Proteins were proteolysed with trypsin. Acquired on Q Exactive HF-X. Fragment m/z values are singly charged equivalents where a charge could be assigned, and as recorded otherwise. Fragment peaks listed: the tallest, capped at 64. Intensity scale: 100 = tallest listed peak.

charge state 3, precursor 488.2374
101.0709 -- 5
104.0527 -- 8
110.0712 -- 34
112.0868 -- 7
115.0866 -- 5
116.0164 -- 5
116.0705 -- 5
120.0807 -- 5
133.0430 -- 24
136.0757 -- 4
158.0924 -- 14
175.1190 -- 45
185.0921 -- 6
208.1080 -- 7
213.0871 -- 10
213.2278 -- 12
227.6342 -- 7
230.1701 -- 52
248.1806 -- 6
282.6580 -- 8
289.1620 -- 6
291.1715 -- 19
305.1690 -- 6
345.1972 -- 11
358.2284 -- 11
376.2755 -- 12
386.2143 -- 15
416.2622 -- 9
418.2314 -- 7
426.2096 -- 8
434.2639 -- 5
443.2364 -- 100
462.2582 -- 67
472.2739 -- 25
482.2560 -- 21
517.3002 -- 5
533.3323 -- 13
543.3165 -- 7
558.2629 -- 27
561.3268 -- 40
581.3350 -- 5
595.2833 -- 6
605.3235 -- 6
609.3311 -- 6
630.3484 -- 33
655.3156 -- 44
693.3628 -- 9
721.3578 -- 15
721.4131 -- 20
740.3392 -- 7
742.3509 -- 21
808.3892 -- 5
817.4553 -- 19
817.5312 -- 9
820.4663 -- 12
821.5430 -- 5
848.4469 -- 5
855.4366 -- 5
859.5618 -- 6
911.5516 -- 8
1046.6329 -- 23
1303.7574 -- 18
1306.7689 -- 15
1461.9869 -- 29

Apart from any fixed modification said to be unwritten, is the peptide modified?
Yes, a TMT 6/10/11-plex tag on the N-terminus and carbamidomethylation on C4.

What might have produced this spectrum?
[TMT6plex]-MTVC[Carbamidomethyl]SPDGPGGR [firm]

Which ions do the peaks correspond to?
175.12 y1
289.16 y3
386.21 y4
443.24 y5
558.26 y6
655.32 y7
742.35 y8
462.26 b2
561.33 b3
721.36 b4
808.39 b5
158.09 y1-17
426.21 y5-17
543.32 b3-18
434.26 a2
533.33 a3
693.36 a4
185.09 int(SP)
213.09 int(PD)
104.05 immonium M
112.09 immonium R-17
133.04 immonium C(cam)
230.17 whole tag

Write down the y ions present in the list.
y1, y3, y4, y5, y6, y7 and y8.

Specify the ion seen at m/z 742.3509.
m/z 742.3509: y8, the last 8 residues (SPDGPGGR), charge 1+.

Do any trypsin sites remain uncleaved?
Missed cleavages: none.